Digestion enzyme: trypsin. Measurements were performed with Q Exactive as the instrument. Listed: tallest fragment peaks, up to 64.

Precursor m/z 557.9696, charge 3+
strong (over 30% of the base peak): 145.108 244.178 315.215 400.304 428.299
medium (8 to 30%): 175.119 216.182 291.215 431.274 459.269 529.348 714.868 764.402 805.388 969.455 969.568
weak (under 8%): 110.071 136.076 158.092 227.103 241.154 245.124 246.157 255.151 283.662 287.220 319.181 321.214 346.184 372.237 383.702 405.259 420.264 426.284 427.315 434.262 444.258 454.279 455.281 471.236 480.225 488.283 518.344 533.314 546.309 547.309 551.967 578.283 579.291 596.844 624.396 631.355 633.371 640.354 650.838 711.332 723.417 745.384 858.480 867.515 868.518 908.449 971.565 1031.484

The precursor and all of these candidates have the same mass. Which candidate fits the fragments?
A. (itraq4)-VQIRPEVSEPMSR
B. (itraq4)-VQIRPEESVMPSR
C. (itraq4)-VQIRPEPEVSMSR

Final answer: C, (itraq4)-VQIRPEPEVSMSR. Matched b and y fragment ions: 11 for A, 10 for B and 15 for C.

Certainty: 0.99
Ions assigned: 175.119 (y1), 480.225 (y4), 579.291 (y5), 805.388 (y7), 1031.484 (y9), 650.838 (y11^2), 714.868 (y12^2), 244.178 (b1), 372.237 (b2), 321.214 (b4^2), 867.515 (b6), 434.262 (b6^2), 547.309 (b8^2), 596.844 (b9^2), 640.354 (b10^2), 158.092 (y1-NH3), 245.124 (y2-NH3), 624.396 (b4-NH3), 631.355 (b10-H2O^2), 216.182 (a1), 551.967 (precursor-H2O^3), 145.108 (intact tag)